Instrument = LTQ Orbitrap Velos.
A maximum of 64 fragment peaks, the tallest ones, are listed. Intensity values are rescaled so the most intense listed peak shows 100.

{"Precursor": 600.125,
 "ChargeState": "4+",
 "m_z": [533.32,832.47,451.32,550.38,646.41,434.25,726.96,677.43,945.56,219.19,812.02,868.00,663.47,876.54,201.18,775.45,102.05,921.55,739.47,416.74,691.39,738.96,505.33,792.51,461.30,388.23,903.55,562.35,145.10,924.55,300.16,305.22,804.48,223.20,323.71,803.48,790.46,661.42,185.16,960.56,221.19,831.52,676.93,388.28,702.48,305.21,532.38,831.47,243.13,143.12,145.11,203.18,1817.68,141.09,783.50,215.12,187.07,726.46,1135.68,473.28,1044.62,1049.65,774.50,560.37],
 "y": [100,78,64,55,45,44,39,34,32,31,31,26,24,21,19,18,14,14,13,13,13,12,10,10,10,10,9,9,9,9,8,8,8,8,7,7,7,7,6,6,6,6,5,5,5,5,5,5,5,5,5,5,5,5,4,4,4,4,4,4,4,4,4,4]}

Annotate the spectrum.
y1 +K(+304.21)	451.32
y2 +V	550.38
y3 +L	663.47
y4 +E	792.51
y5 +E	921.55
y6^2 +K(+304.21)	677.43
y7^2 +V	726.96
y8^2 +I	783.50
y9^2 +G	812.02
y10^2 +E	876.54
b1 +(+304.21)-E	434.25
b2 +V	533.32
b3 +I	646.41
b4 +E	775.45
b5 +G	832.47
b6 +I	945.56
b7 +V	1044.62
b8^2 +K(+304.21)	738.96
b9^2 +E	803.48
b10^2 +E	868.00
b11^2 +L	924.55
y2-H2O	532.38
y4-H2O	774.50
y5-H2O	903.55
a2	505.33
a5	804.48
int(EG)	187.07
int(IE)	243.13
int(IEG)	300.16
int(K(+304.21)E)	562.35
int(VK(+304.21)E)	661.42
int(K(+304.21)EE)	691.39
int(GIVK(+304.21))	702.48
int(VK(+304.21)EE)	790.46
imm E	102.05
intact tag	305.22
b8^2 iso1	739.47

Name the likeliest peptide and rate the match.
{"(+304.21)-EVIEGIVK(+304.21)EELVK(+304.21)": "very strong"}

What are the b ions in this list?
b1, b2, b3, b4, b5, b6, b7, b8, b9, b10 and b11.

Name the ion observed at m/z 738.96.
The signal at m/z 738.96 is annotated b8^2: the first 8 residues (EVIEGIVK), charge 2+.

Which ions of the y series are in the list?
y1, y2, y3, y4, y5, y6, y7, y8, y9 and y10.